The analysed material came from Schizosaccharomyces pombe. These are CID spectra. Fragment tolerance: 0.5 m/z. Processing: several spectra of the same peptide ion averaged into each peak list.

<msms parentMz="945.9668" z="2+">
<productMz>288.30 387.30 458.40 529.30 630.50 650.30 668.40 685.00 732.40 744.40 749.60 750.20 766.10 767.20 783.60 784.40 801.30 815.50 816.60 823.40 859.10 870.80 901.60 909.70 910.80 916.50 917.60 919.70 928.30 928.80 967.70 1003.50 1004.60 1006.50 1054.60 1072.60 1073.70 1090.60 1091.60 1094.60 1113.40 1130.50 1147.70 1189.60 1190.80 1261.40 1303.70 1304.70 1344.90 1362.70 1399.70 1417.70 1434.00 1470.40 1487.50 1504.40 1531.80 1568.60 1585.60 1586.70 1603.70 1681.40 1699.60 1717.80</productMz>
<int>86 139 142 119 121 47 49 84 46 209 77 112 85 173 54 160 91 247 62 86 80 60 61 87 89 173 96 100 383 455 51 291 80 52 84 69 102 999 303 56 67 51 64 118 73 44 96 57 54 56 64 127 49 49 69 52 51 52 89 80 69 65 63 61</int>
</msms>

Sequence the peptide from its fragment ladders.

Taking the precursor at m/z 945.9668 with its charge of 2+, we get a neutral mass of 1889.919 Da.

We read the y series from the C-terminus, starting from water plus a proton (19.018):
y2 288.30: +269.28 = a gap that could be L/I + R
y3 387.30: +99.00 = V
y4 458.40: +71.10 = A
y5 529.30: +70.90 = A
y6 630.50: +101.20 = T
y7 744.40: +113.90 = N
y8 815.50: +71.10 = A
y9 916.50: +101.00 = T
y10 1003.50: +87.00 = S
y11 1090.60: +87.10 = S
y12 1189.60: +99.00 = V
y13 1303.70: +114.10 = N
y14 1417.70: +114.00 = N
y15 1531.80: +114.10 = N
Whole peptide (MH+) minus the last y ion: 359.13 = residues not identified by this step

b series, reading in from the N-terminus, initial value a proton (1.007):
b 801.30: +800.29 = residues not identified by this step
b 1261.40: +460.10 = residues not identified by this step
b 1362.70: +101.30 = T
b 1603.70: +241.00 = a gap that could be K/Q + L/I
Taking water and the last b ion from MH+ leaves 269.22 = a gap that could be L/I + R

Reading, N- to C-terminus: <359.13>NNNVSSTANTAAV<269.28> (unresolved stretches are given as masses).

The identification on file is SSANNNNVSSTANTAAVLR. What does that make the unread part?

Gap 359.13 -> SSAN (359.144)
Gap 269.28 -> LR (269.185)
Peptide mass: 1889.919 Da (calculated).

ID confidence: high, 99%
Interpreted peaks: y2 (288.30) | y3 (387.30) | y4 (458.40) | y5 (529.30) | y6 (630.50) | y7 (744.40) | b8-NH3 (784.40) | b8 (801.30) | y8 (815.50) | y8 isotope (816.60) | y16++ (823.40) | y17++ (859.10) | y9 (916.50) | y9 isotope (917.60) | y10 (1003.50) | y10 isotope (1004.60) | y11-H2O (1072.60) | y11 (1090.60) | y11 isotope (1091.60) | b12-NH3 (1130.50) | y12 (1189.60) | b13 (1261.40) | y13 (1303.70) | y13 isotope (1304.70) | b14 (1362.70) | y14-H2O (1399.70) | y14 (1417.70) | b16-NH3 (1487.50) | y15 (1531.80) | b17 (1603.70)